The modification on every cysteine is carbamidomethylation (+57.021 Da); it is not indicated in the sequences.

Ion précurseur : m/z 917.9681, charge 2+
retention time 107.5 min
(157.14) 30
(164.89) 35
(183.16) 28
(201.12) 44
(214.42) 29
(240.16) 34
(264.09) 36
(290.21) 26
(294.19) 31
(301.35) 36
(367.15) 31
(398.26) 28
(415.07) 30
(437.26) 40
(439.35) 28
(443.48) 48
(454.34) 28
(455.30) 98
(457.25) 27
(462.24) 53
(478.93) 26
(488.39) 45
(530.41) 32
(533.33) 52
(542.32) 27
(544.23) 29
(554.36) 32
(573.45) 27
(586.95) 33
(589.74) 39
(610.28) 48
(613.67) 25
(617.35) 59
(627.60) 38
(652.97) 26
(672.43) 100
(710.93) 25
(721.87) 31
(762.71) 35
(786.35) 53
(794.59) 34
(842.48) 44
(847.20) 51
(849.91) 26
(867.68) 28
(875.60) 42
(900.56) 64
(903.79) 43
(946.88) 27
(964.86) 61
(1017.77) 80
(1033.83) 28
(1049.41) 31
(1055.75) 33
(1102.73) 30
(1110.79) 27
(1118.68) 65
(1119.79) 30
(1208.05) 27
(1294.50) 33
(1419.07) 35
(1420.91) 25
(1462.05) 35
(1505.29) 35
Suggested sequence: AGFDAAAITAALNDASLSR (good, 90%)
Molecular formula: C78H127N23O28
Theoretical neutral mass: 1833.9221 Da
Precursor mass error: -0.2 ppm
Bond coverage: 5 of 18
Organism: Deinococcus radiodurans
Neutral mass: 1833.922 Da
Residues the ladder does not order: A1-I8, N13-R19
Annotation:
157.14	y1-H2O
462.24	b5 or y4
533.33	b6 or y5
762.71	y7
875.60	y8
946.88	y9
1017.77	y10
1118.68	y11
1119.79	y11 13C

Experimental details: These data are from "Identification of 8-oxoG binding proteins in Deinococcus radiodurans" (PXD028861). The sample originates from Deinococcus radiodurans R1 = ATCC 13939 = DSM 20539. Sample details: strain: R1 (ATCC 13939); material: whole-cell lysate; genotype: wild type; treatment: 8-oxoG-modified RNA bait; medium: TGY; time: harvested at OD600 0.8; extract: RNA affinity pull-down eluate. Proteolysis was carried out with trypsin. MS/MS fragmentation: HCD. Fragments were measured at unit resolution, so match them within 0.5 m/z.